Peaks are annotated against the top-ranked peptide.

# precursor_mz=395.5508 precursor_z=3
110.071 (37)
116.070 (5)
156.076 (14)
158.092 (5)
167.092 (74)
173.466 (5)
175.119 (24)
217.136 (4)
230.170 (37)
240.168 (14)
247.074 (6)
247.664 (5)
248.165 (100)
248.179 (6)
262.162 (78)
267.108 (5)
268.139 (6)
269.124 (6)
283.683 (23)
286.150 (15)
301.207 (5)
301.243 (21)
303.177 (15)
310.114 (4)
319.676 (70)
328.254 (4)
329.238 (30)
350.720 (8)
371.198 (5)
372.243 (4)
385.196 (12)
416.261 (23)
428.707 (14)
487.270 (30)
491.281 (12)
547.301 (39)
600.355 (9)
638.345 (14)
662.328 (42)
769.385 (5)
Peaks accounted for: 175.12 -> y1+; 303.18 -> y2+; 416.26 -> y3+; 547.30 -> y4+; 662.33 -> y5+; 428.71 -> y6++; 329.24 -> b1+; 262.16 -> b2++; 638.35 -> b3+; 319.68 -> b3++; 769.39 -> b4+; 385.20 -> b4++; 158.09 -> y1-NH3+; 286.15 -> y2-NH3+; 301.24 -> a1+; 247.07 -> internal DM; 310.11 -> internal H(cam)D; 110.07 -> imm. H; 230.17 -> cleaved tag
Match: (tmt)-VH(cam)DMIQR
Match confidence: 0.90
Other contenders: none found
Mods: a TMT 6/10/11-plex tag on the N-terminus and carbamidomethylation on H2; Intensity explained: 59%; Backbone bonds with an ion: 6 of 6; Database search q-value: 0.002; Protein: ATP-dependent RNA helicase eIF4A (CTHT_0067210, G0SGQ7); Position in protein: 153-159; Protein's organism: Chaetomium thermophilum; Observed mass: 1183.631 Da; Residues the ladder does not order: none

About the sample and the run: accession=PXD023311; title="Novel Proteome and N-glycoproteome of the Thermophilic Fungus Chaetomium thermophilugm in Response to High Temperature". This sample is of Thermochaetoides thermophila origin. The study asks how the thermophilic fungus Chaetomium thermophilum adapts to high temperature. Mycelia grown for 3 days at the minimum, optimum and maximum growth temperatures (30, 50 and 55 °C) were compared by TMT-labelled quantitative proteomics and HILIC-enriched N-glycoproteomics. Mycelium ground in liquid nitrogen, phenol extraction, trypsin digestion, TMT-10plex labelling, high-pH reversed-phase fractionation; HILIC glycopeptide enrichment with PNGase F deglycosylation; nanoLC-MS/MS data-dependent acquisition on Orbitrap. Recorded for this sample: strain: CGMCC 3.17990; material: mycelium; medium: CCM medium; time: 3 days growth; temperature: 30, 50 and 55 °C mixed in one TMT set; fraction: 5. For digestion, trypsin was used. Spectra from Q Exactive Plus, fragmentation method HCD.